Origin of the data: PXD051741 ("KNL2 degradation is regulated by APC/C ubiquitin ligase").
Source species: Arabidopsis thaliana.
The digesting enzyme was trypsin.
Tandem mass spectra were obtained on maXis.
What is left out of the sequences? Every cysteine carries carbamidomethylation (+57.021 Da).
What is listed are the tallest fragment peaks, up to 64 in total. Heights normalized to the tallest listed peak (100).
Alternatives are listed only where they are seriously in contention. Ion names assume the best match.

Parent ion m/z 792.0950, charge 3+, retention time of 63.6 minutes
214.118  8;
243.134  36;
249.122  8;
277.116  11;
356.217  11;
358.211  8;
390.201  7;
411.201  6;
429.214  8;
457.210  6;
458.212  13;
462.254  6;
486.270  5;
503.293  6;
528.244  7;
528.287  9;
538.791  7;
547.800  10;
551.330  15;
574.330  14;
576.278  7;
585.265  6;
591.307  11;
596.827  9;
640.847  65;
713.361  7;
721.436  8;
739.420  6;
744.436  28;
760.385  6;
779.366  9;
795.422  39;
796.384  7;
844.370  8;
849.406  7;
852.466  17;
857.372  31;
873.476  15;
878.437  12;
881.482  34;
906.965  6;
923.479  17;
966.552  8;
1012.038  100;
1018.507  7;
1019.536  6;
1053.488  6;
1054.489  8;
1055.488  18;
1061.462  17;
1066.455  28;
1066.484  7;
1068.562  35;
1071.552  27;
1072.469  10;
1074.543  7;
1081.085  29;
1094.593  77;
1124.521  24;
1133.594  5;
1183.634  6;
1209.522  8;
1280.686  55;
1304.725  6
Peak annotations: 214.118 = b2 | 358.211 = internal PIF | 462.254 = y4 | 486.270 = internal PIFQ | 528.287 = b5 | 538.791 = b10-H2O^2 | 547.800 = b10^2 | 640.847 = y11^2 | 795.422 = y7 | 852.466 = b8 | 923.479 = y8 | 1081.085 = y19^2 | 1094.593 = b10 | 1183.634 = y10 | 1280.686 = y11 | 1304.725 = b12
Peptide: NVGTRPINLEPIFQGYIDSLK (confidence 90%)
Theoretical neutral mass: 2373.2692 Da; Backbone bonds with an ion: 9 of 20; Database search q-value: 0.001; Protein: Keratin, type II cytoskeletal 2 epidermal (KRT2, P35908); Residues: 217-237; Taxon: Homo sapiens; Termini: one end was not made by the enzyme